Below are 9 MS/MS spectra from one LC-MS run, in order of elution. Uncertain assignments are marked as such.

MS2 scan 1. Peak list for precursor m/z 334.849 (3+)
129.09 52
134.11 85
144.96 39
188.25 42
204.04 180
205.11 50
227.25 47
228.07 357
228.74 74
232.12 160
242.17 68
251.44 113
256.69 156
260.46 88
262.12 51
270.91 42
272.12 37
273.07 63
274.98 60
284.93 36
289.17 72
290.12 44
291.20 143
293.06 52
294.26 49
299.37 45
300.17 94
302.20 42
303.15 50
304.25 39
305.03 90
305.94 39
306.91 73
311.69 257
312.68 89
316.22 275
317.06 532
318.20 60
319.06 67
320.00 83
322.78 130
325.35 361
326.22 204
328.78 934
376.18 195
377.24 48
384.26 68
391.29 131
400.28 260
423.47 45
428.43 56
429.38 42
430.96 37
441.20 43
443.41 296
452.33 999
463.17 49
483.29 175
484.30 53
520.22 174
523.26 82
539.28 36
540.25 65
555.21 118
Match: VGRGIGSGN[Deamidated]GK
Reliability: high
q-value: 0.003
Annotated peaks:
129.09 52 unassigned
134.11 85 unassigned
144.96 39 unassigned
188.25 42 unassigned
204.04 180 y2
205.11 50 unassigned
227.25 47 unassigned
228.07 357 unassigned
228.74 74 unassigned
232.12 160 y5++
242.17 68 unassigned
251.44 113 unassigned
256.69 156 unassigned
260.46 88 y6++
262.12 51 unassigned
270.91 42 unassigned
272.12 37 unassigned
273.07 63 unassigned
274.98 60 unassigned
284.93 36 unassigned
289.17 72 unassigned
290.12 44 unassigned
291.20 143 unassigned
293.06 52 unassigned
294.26 49 unassigned
299.37 45 unassigned
300.17 94 unassigned
302.20 42 unassigned
303.15 50 unassigned
304.25 39 unassigned
305.03 90 unassigned
305.94 39 unassigned
306.91 73 unassigned
311.69 257 unassigned
312.68 89 unassigned
316.22 275 unassigned
317.06 532 y7++
318.20 60 unassigned
319.06 67 y3
320.00 83 unassigned
322.78 130 unassigned
325.35 361 unassigned
326.22 204 unassigned
328.78 934 precursor-H2O+++
376.18 195 y4
377.24 48 y4 isotope
384.26 68 unassigned
391.29 131 b9-H2O++
400.28 260 b9++
423.47 45 unassigned
428.43 56 unassigned
429.38 42 unassigned
430.96 37 unassigned
441.20 43 unassigned
443.41 296 unassigned
452.33 999 y10++
463.17 49 y5
483.29 175 b5
484.30 53 b5 isotope
520.22 174 y6
523.26 82 unassigned
539.28 36 unassigned
540.25 65 b6
555.21 118 unassigned

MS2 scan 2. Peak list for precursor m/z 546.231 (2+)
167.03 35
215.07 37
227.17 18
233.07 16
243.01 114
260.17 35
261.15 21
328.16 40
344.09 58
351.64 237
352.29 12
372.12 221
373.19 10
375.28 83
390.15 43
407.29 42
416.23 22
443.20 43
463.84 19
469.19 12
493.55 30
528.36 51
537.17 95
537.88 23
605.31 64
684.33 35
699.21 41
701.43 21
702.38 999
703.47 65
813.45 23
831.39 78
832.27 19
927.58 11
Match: EMEPN[Deamidated]DDIK
Reliability: high
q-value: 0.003
Annotated peaks:
167.03 35 unassigned
215.07 37 unassigned
227.17 18 unassigned
233.07 16 unassigned
243.01 114 b2-H2O
260.17 35 y2
261.15 21 b2
328.16 40 unassigned
344.09 58 unassigned
351.64 237 y6++
352.29 12 unassigned
372.12 221 b3-H2O
373.19 10 b3-H2O isotope
375.28 83 y3
390.15 43 b3
407.29 42 y7-H2O++
416.23 22 y7++
443.20 43 unassigned
463.84 19 unassigned
469.19 12 b4-H2O
493.55 30 unassigned
528.36 51 unassigned
537.17 95 precursor-H2O++
537.88 23 unassigned
605.31 64 y5
684.33 35 y6-H2O
699.21 41 b6-H2O
701.43 21 unassigned
702.38 999 y6
703.47 65 y6 isotope
813.45 23 y7-H2O
831.39 78 y7
832.27 19 b7
927.58 11 unassigned

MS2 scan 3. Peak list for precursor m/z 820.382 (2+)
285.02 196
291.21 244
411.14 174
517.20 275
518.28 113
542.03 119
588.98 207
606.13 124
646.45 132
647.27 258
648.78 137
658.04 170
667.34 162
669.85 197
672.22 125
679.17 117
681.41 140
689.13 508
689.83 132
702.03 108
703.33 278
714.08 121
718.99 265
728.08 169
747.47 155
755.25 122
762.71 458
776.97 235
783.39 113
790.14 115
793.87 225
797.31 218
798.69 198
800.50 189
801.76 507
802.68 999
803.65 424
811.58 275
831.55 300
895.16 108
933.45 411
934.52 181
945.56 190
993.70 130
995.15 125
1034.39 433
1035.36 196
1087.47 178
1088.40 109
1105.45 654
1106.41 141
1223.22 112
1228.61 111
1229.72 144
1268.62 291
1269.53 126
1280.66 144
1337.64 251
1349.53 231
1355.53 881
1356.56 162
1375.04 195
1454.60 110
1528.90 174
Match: NAVSYATDDGQNLSGK
Reliability: very high
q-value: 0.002
Annotated peaks:
285.02 196 b3
291.21 244 y3
411.14 174 unassigned
517.20 275 b5-H2O
518.28 113 y5
542.03 119 unassigned
588.98 207 unassigned
606.13 124 b6
646.45 132 y6
647.27 258 unassigned
648.78 137 unassigned
658.04 170 unassigned
667.34 162 unassigned
669.85 197 unassigned
672.22 125 unassigned
679.17 117 unassigned
681.41 140 unassigned
689.13 508 b7-H2O
689.83 132 unassigned
702.03 108 unassigned
703.33 278 y7
714.08 121 unassigned
718.99 265 unassigned
728.08 169 y14++
747.47 155 unassigned
755.25 122 unassigned
762.71 458 unassigned
776.97 235 unassigned
783.39 113 unassigned
790.14 115 unassigned
793.87 225 unassigned
797.31 218 unassigned
798.69 198 unassigned
800.50 189 unassigned
801.76 507 unassigned
802.68 999 unassigned
803.65 424 unassigned
811.58 275 precursor-H2O++
831.55 300 unassigned
895.16 108 unassigned
933.45 411 y9
934.52 181 y9 isotope
945.56 190 unassigned
993.70 130 unassigned
995.15 125 unassigned
1034.39 433 y10
1035.36 196 y10 isotope
1087.47 178 y11-H2O
1088.40 109 unassigned
1105.45 654 y11
1106.41 141 y11 isotope
1223.22 112 unassigned
1228.61 111 unassigned
1229.72 144 unassigned
1268.62 291 y12
1269.53 126 y12 isotope
1280.66 144 unassigned
1337.64 251 unassigned
1349.53 231 b13
1355.53 881 y13
1356.56 162 y13 isotope
1375.04 195 unassigned
1454.60 110 y14
1528.90 174 unassigned

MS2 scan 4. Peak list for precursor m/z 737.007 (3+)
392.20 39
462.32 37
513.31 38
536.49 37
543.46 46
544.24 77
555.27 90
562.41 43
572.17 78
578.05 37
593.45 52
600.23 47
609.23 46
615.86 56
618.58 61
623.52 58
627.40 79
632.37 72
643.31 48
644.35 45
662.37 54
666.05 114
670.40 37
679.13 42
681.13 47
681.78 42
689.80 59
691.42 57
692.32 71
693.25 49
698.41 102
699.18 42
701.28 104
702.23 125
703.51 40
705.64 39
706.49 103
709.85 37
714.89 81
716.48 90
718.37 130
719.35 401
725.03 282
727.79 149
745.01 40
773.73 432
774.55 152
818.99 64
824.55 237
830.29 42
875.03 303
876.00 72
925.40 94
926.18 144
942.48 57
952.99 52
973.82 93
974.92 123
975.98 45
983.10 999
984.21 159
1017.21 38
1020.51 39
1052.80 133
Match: NEDTTTPITKEM[Oxidation]EPN[Deamidated]DDIK picked at isotope +1
Reliability: low
Annotated peaks:
392.20 39 unassigned
462.32 37 unassigned
513.31 38 unassigned
536.49 37 unassigned
543.46 46 unassigned
544.24 77 unassigned
555.27 90 unassigned
562.41 43 unassigned
572.17 78 unassigned
578.05 37 unassigned
593.45 52 unassigned
600.23 47 unassigned
609.23 46 unassigned
615.86 56 b11++
618.58 61 unassigned
623.52 58 unassigned
627.40 79 unassigned
632.37 72 unassigned
643.31 48 unassigned
644.35 45 unassigned
662.37 54 b6
666.05 114 unassigned
670.40 37 unassigned
679.13 42 unassigned
681.13 47 unassigned
681.78 42 unassigned
689.80 59 unassigned
691.42 57 unassigned
692.32 71 unassigned
693.25 49 unassigned
698.41 102 unassigned
699.18 42 unassigned
701.28 104 unassigned
702.23 125 y6
703.51 40 unassigned
705.64 39 unassigned
706.49 103 unassigned
709.85 37 unassigned
714.89 81 unassigned
716.48 90 y12-H2O++
718.37 130 unassigned
719.35 401 unassigned
725.03 282 unassigned
727.79 149 unassigned
745.01 40 unassigned
773.73 432 y13++
774.55 152 unassigned
818.99 64 unassigned
824.55 237 y14++
830.29 42 unassigned
875.03 303 y15++
876.00 72 unassigned
925.40 94 y16++
926.18 144 unassigned
942.48 57 unassigned
952.99 52 unassigned
973.82 93 unassigned
974.92 123 b17++
975.98 45 unassigned
983.10 999 y17++
984.21 159 unassigned
1017.21 38 unassigned
1020.51 39 unassigned
1052.80 133 unassigned

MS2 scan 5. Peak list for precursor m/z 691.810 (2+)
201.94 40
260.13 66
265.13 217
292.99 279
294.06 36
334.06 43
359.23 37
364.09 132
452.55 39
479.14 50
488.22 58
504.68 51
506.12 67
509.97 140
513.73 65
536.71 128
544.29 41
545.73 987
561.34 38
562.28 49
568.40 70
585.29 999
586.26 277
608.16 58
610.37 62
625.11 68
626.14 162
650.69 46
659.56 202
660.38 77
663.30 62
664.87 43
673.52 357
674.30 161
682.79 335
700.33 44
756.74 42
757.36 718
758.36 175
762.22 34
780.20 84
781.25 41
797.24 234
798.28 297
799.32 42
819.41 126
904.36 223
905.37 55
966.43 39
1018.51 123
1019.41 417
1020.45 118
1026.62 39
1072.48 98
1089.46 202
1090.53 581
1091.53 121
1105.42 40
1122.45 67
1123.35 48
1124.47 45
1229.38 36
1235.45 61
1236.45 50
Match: YEAN[Deamidated]M[Oxidation]GDPEVLK
Reliability: very high
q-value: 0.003
Annotated peaks:
201.94 40 unassigned
260.13 66 y2
265.13 217 a2
292.99 279 b2
294.06 36 unassigned
334.06 43 unassigned
359.23 37 y3
364.09 132 b3
452.55 39 unassigned
479.14 50 b4
488.22 58 y4
504.68 51 unassigned
506.12 67 unassigned
509.97 140 unassigned
513.73 65 unassigned
536.71 128 y10-H2O++
544.29 41 unassigned
545.73 987 y10++
561.34 38 unassigned
562.28 49 unassigned
568.40 70 unassigned
585.29 999 y5
586.26 277 y5 isotope
608.16 58 b5-H2O
610.37 62 y11++
625.11 68 unassigned
626.14 162 b5
650.69 46 unassigned
659.56 202 unassigned
660.38 77 unassigned
663.30 62 unassigned
664.87 43 unassigned
673.52 357 unassigned
674.30 161 unassigned
682.79 335 precursor-H2O++
700.33 44 y6
756.74 42 unassigned
757.36 718 y7
758.36 175 y7 isotope
762.22 34 unassigned
780.20 84 b7-H2O
781.25 41 unassigned
797.24 234 unassigned
798.28 297 b7
799.32 42 b7 isotope
819.41 126 unassigned
904.36 223 y8
905.37 55 y8 isotope
966.43 39 unassigned
1018.51 123 unassigned
1019.41 417 y9
1020.45 118 y9 isotope
1026.62 39 unassigned
1072.48 98 y10-H2O
1089.46 202 unassigned
1090.53 581 y10
1091.53 121 y10 isotope
1105.42 40 b10-H2O
1122.45 67 unassigned
1123.35 48 b10
1124.47 45 unassigned
1229.38 36 unassigned
1235.45 61 unassigned
1236.45 50 b11

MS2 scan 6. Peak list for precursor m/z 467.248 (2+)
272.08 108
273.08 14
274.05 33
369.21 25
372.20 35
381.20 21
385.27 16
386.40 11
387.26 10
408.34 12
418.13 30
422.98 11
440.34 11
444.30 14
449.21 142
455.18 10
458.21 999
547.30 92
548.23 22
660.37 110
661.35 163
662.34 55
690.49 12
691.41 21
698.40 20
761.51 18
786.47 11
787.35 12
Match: DGTLESLAK
Reliability: very high
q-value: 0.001
Annotated peaks:
272.08 108 unassigned
273.08 14 unassigned
274.05 33 b3
369.21 25 b4-H2O
372.20 35 y7-H2O++
381.20 21 y7++
385.27 16 unassigned
386.40 11 unassigned
387.26 10 unassigned
408.34 12 unassigned
418.13 30 y4
422.98 11 unassigned
440.34 11 unassigned
444.30 14 unassigned
449.21 142 unassigned
455.18 10 unassigned
458.21 999 precursor-H2O++
547.30 92 y5
548.23 22 y5 isotope
660.37 110 y6
661.35 163 unassigned
662.34 55 unassigned
690.49 12 unassigned
691.41 21 unassigned
698.40 20 b7-H2O
761.51 18 unassigned
786.47 11 unassigned
787.35 12 b8

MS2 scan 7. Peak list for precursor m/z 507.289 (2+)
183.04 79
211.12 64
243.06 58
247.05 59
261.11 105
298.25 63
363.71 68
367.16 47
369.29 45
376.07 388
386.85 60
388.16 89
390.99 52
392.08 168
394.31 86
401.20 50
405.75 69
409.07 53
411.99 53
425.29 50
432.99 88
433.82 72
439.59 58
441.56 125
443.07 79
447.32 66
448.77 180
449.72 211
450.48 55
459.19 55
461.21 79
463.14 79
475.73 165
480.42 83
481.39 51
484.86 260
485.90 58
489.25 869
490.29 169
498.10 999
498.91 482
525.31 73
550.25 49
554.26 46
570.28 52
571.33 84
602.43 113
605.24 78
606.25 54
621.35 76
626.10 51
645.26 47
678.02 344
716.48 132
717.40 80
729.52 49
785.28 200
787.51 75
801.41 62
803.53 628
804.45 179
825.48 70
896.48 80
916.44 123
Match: PLSNLTNVR
Reliability: very high
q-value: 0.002
Annotated peaks:
183.04 79 a2
211.12 64 b2
243.06 58 unassigned
247.05 59 unassigned
261.11 105 unassigned
298.25 63 b3
363.71 68 unassigned
367.16 47 unassigned
369.29 45 unassigned
376.07 388 unassigned
386.85 60 unassigned
388.16 89 y3
390.99 52 unassigned
392.08 168 unassigned
394.31 86 b4-H2O
401.20 50 unassigned
405.75 69 unassigned
409.07 53 unassigned
411.99 53 unassigned
425.29 50 unassigned
432.99 88 unassigned
433.82 72 unassigned
439.59 58 unassigned
441.56 125 unassigned
443.07 79 unassigned
447.32 66 unassigned
448.77 180 unassigned
449.72 211 unassigned
450.48 55 unassigned
459.19 55 unassigned
461.21 79 unassigned
463.14 79 unassigned
475.73 165 unassigned
480.42 83 unassigned
481.39 51 unassigned
484.86 260 unassigned
485.90 58 unassigned
489.25 869 y4
490.29 169 y4 isotope
498.10 999 precursor-H2O++
498.91 482 unassigned
525.31 73 b5
550.25 49 unassigned
554.26 46 unassigned
570.28 52 unassigned
571.33 84 unassigned
602.43 113 y5
605.24 78 unassigned
606.25 54 unassigned
621.35 76 unassigned
626.10 51 unassigned
645.26 47 unassigned
678.02 344 unassigned
716.48 132 y6
717.40 80 y6 isotope
729.52 49 unassigned
785.28 200 unassigned
787.51 75 unassigned
801.41 62 unassigned
803.53 628 y7
804.45 179 y7 isotope
825.48 70 unassigned
896.48 80 unassigned
916.44 123 y8

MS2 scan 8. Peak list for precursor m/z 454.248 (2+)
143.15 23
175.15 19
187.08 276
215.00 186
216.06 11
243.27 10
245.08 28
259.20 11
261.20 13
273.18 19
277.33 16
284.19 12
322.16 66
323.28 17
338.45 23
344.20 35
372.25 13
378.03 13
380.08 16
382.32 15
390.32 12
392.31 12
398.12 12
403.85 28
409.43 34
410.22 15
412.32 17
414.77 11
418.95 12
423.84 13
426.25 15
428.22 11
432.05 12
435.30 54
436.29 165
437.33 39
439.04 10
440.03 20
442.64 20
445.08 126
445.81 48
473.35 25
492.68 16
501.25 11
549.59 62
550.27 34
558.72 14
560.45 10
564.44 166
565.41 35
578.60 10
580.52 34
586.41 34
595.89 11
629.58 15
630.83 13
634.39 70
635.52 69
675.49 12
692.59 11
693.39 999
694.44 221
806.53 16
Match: TLEELFR
Reliability: very high
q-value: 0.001
Annotated peaks:
143.15 23 unassigned
175.15 19 unassigned
187.08 276 a2
215.00 186 b2
216.06 11 unassigned
243.27 10 unassigned
245.08 28 unassigned
259.20 11 unassigned
261.20 13 unassigned
273.18 19 unassigned
277.33 16 unassigned
284.19 12 unassigned
322.16 66 y2
323.28 17 unassigned
338.45 23 unassigned
344.20 35 b3
372.25 13 unassigned
378.03 13 unassigned
380.08 16 unassigned
382.32 15 unassigned
390.32 12 unassigned
392.31 12 unassigned
398.12 12 unassigned
403.85 28 y6++
409.43 34 unassigned
410.22 15 unassigned
412.32 17 unassigned
414.77 11 unassigned
418.95 12 unassigned
423.84 13 unassigned
426.25 15 unassigned
428.22 11 unassigned
432.05 12 unassigned
435.30 54 y3
436.29 165 unassigned
437.33 39 unassigned
439.04 10 unassigned
440.03 20 unassigned
442.64 20 unassigned
445.08 126 precursor-H2O++
445.81 48 unassigned
473.35 25 b4
492.68 16 unassigned
501.25 11 unassigned
549.59 62 unassigned
550.27 34 unassigned
558.72 14 unassigned
560.45 10 unassigned
564.44 166 y4
565.41 35 y4 isotope
578.60 10 unassigned
580.52 34 unassigned
586.41 34 b5
595.89 11 unassigned
629.58 15 unassigned
630.83 13 unassigned
634.39 70 unassigned
635.52 69 unassigned
675.49 12 unassigned
692.59 11 unassigned
693.39 999 y5
694.44 221 y5 isotope
806.53 16 unassigned

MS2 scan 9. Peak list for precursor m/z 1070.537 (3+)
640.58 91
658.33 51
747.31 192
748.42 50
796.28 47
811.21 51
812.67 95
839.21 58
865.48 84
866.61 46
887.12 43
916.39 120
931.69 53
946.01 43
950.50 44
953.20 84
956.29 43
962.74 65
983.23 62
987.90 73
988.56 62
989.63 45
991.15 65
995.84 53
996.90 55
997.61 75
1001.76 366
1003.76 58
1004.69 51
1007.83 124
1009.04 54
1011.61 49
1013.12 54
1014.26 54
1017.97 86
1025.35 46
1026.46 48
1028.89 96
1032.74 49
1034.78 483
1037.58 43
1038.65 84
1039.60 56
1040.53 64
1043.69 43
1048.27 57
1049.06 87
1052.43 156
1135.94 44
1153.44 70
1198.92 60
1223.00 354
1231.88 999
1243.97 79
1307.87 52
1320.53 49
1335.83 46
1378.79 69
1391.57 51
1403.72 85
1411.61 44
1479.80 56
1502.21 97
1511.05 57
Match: none found

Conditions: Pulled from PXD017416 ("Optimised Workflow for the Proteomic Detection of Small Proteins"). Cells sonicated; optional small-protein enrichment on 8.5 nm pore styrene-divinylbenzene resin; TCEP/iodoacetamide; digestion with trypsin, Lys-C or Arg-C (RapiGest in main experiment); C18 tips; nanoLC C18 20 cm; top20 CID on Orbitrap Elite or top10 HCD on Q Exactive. The proteins were cleaved with trypsin. Precursors were fragmented using CID. MS2 resolution: low (0.5 m/z tolerance).